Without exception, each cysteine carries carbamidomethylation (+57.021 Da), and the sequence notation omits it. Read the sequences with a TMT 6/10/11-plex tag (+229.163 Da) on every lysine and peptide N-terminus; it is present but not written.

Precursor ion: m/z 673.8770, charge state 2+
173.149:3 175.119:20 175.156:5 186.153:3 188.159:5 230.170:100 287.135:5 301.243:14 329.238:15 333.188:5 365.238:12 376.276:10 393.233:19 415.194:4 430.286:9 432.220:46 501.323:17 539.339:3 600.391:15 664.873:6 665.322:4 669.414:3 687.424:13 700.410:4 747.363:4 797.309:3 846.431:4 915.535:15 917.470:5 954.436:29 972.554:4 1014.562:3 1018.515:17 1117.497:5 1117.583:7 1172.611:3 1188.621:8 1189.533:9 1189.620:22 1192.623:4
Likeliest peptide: VTAVSIDGAER
Probability correct: 99%
Molecular formula: C54[13C]4H100N15[15N]O20
Calculated mass: 1345.7404 Da
Bond coverage: 8 of 10
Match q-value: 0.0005
From protein: Torsin-1A-interacting protein 2 (Tor1aip2, Q8BYU6)
Residues: 357-367
Taxon: Mus musculus
Observed mass: 1345.739 Da
Residues the ladder does not order: I6-D7, A9-E10
Fragment assignments: 175.12 = y1 | 432.22 = y4 | 747.36 = y7 | 846.43 = y8 | 917.47 = y9 | 1018.52 = y10 | 329.24 = b1 | 430.29 = b2 | 501.32 = b3 | 600.39 = b4 | 687.42 = b5 | 915.54 = b7 | 972.55 = b8 | 287.14 = y2-NH3 | 415.19 = y4-NH3 | 669.41 = b5-H2O | 301.24 = a1 | 664.87 = precursor-H2O^2+ | 230.17 = intact tag

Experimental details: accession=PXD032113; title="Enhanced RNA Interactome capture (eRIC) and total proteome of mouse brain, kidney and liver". The origin of the sample is Mus musculus. Experimental condition: strain: C57BL/6J; genotype: wild type. Proteins were subjected to digestion with trypsin. The experiment used Orbitrap Fusion Lumos as its mass spectrometer.